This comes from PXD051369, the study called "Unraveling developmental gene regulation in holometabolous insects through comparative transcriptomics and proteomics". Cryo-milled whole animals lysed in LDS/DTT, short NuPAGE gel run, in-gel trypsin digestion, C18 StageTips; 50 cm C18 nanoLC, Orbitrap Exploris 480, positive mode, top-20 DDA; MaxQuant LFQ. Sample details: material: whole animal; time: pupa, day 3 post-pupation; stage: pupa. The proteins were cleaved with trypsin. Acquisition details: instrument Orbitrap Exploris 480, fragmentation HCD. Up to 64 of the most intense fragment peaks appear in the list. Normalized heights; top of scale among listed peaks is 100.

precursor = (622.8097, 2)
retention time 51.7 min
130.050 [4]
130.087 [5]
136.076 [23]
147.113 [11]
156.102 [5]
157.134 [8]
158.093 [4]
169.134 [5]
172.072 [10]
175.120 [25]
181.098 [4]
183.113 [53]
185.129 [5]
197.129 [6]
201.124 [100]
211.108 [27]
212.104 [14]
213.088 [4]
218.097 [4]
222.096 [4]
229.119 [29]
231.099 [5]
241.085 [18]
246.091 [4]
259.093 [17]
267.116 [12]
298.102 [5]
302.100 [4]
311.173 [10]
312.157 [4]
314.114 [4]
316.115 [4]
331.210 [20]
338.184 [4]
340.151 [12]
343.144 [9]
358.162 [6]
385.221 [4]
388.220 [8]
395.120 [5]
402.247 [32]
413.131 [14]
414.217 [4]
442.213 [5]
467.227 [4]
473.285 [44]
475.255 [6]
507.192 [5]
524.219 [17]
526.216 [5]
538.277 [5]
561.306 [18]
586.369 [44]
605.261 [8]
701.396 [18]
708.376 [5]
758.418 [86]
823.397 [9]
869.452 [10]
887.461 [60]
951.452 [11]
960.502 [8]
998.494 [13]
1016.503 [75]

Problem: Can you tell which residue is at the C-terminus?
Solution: R (arginine).

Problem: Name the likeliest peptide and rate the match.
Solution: EVEEGDLAAGVR
Certainty: firm, 99%

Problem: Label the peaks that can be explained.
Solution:
- 201.12: a_2
- 758.42: y_8
- 1016.50: y_10
- 887.46: y_9
- 473.29: y_5
- 586.37: y_6
- 402.25: y_4
- 229.12: b_2
- 211.11: b_2-H2O
- 175.12: y_1
- 331.21: y_3
- 241.09: EE-H2O internal
- 701.40: y_7
- 259.09: EE internal
- 998.49: y_10-H2O
- 340.15: b_3-H2O
- 869.45: y_9-H2O
- 157.13: LA-CO internal
- 358.16: b_3
- 231.10: EE-CO internal
- 185.13: LA internal
- 526.22: b_5-H2O
- 298.10: EEG-H2O internal
- 158.09: y_1-NH3
- 385.22: y_4-NH3
- 302.10: EGD internal
- 316.12: EEG internal